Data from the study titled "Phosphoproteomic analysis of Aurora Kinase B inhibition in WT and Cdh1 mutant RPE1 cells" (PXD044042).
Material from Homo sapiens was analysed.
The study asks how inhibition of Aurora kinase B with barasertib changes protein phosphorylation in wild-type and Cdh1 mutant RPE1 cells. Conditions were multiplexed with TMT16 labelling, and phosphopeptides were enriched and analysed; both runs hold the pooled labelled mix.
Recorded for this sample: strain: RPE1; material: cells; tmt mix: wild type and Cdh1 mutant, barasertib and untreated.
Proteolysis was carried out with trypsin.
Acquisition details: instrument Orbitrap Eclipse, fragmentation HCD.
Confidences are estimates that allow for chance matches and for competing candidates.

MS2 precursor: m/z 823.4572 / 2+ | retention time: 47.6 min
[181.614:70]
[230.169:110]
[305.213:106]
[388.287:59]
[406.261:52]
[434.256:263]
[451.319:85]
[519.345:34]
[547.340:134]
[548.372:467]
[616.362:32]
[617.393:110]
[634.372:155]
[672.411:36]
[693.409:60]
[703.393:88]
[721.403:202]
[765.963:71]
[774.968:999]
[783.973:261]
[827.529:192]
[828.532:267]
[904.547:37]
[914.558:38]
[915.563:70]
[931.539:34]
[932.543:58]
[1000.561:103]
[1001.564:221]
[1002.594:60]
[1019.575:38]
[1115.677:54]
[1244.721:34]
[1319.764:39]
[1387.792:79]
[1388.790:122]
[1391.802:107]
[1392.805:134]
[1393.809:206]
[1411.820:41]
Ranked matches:
  [+304.2071]-ELSSPIS[+79.9663]PK[+304.2071]: confident
Mods: a TMTpro tag on the N-terminus, phosphorylation on S7 and a TMTpro tag on K9 | Formula: C58[13C]14H123N12[15N]4O24P | Theoretical neutral mass: 1644.8985 Da | Precursor error: +0.8 ppm | Share of listed intensity explained: 40% | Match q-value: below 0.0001 | Protein: Microtubule-associated protein 1A (MAP1A, P78559) | Protein positions: 2016-2024 | Protein's organism: Homo sapiens | Precursor neutral mass: 1644.900 Da
Peaks accounted for: whole tag at 305.213 | a1 at 406.261 | b1 at 434.256 | y1 at 451.319 | a2 at 519.345 | b2 at 547.340 | y2 at 548.372 | b3-H2O at 616.362 | y3-H3PO4 at 617.393 | b3 at 634.372 | a4 at 693.409 | b4-H2O at 703.393 | b4 at 721.403 | y5-H3PO4 at 827.529 | y6-H3PO4 at 914.558 | b6 at 931.539 | b7-H3PO4 at 1000.561